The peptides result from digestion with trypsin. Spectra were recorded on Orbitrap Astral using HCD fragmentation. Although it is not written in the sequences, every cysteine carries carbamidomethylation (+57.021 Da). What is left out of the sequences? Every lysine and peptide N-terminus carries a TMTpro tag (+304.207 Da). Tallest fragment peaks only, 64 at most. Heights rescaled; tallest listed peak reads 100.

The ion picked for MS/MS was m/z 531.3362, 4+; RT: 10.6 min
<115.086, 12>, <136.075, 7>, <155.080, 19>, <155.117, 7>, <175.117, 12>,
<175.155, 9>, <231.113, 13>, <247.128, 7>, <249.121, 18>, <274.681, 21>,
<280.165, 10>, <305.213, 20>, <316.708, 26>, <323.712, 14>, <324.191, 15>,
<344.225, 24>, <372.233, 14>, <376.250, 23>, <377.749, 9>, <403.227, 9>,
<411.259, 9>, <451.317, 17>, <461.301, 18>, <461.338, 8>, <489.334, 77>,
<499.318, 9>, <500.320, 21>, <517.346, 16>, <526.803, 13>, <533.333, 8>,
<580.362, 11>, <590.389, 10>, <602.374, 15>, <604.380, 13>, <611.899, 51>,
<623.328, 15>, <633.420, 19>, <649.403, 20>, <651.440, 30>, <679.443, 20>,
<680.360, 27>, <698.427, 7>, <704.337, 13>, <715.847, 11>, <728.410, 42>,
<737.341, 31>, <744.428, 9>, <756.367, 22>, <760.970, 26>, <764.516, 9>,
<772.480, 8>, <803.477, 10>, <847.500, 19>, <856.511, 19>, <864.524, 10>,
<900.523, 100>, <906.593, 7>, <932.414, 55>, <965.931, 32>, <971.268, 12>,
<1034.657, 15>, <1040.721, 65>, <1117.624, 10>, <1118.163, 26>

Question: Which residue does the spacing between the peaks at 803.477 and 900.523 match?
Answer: A difference of 97.046 is observed; it matches proline (P), residue mass 97.053.

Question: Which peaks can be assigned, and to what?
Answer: y1 +R at 175.117; y4^2 +FLL at 274.681; y5 +T at 649.403; y7 +PG at 803.477; y8 +P at 900.523; y11^2 +STK at 760.970; b1 +A at 376.250; b2 +I at 489.334; b6^2 at 611.899; b5-H2O at 772.480; a2 at 461.338; intact tag at 305.213

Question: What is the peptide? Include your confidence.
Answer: AILSTKPPGTFLLR (0.99)

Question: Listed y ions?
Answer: y1, y4, y5, y7, y8 and y11.

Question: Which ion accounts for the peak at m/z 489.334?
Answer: Identity of m/z 489.334: b2 - the first 2 residues (AI), charge 1+.

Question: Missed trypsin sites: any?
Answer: Missed cleavages: none.

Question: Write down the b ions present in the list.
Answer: b1, b2 and b6.